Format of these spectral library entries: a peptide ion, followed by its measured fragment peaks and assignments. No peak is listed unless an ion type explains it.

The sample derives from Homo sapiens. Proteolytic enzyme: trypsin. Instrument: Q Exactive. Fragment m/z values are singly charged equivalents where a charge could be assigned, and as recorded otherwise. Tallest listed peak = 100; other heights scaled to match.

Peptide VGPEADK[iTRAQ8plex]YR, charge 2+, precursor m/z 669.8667
[112.087,1] [R-NH3 immonium]
[129.103,1] [a2+]
[157.097,1] [b2+]
[158.093,1] [y1-NH3+]
[175.119,7] [y1+]
[284.124,2] [internal-GPE]
[298.139,1] [internal-PEA]
[305.211,2] [whole tag]
[338.183,2] [y2+]
[413.167,1] [internal-PEAD]
[770.482,15] [y3+]
[885.513,5] [y4+]
[956.548,12] [y5+]
[1067.583,1] [y6-H2O+]
[1085.584,3] [y6+]
[1165.622,2] [y7-NH3+]
[1182.643,31] [y7+]
[1222.641,3] [y8-NH3+]
[1239.664,35] [y8+]
[1338.730,100] [p+]
Assignment confidence: 0.99